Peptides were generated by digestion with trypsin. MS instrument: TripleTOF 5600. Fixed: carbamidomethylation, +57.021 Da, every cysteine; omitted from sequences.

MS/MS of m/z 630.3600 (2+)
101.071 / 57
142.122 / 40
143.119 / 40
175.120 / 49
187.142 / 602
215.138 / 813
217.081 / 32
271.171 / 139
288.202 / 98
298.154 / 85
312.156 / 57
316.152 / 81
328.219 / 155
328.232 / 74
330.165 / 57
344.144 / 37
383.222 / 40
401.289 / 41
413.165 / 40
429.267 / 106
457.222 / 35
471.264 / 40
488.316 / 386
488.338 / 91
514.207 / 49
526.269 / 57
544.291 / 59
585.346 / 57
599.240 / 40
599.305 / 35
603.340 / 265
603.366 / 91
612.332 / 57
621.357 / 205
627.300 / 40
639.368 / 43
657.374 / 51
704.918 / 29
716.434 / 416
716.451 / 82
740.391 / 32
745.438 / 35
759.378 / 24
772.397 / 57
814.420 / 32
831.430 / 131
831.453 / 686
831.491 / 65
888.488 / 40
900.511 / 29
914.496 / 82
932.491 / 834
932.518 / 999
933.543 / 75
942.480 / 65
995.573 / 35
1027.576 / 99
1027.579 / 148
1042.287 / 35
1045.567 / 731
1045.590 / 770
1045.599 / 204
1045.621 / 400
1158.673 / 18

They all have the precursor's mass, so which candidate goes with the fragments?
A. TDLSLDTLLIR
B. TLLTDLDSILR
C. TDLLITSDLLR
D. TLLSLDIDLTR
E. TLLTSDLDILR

Answer: B
Count the b and y ions that match: 6 for A, 16 for B, 8 for C, 6 for D and 10 for E.

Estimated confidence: high, 99%
Peak labels: 932.518 = y_8; 215.138 = b_2; 1045.590 = y_9; 831.453 = y_7; 187.142 = a_2; 716.434 = y_6; 488.316 = y_4; 603.340 = y_5; 621.357 = precursor-H2O++; 328.219 = b_3; 1027.579 = y_9-H2O; 271.171 = y_2-NH3; 429.267 = b_4; 288.202 = y_2; 914.496 = y_8-H2O; 316.152 = int(LDS); 544.291 = b_5; 330.165 = int(LTD); 585.346 = y_5-H2O; 772.397 = b_7; 312.156 = int(LTD-H2O); 526.269 = b_5-H2O; 657.374 = b_6; 175.120 = y_1; 639.368 = b_6-H2O; 401.289 = y_3; 344.144 = int(DLD); 217.081 = int(TD); 814.420 = y_7-NH3; 1158.673 = y_10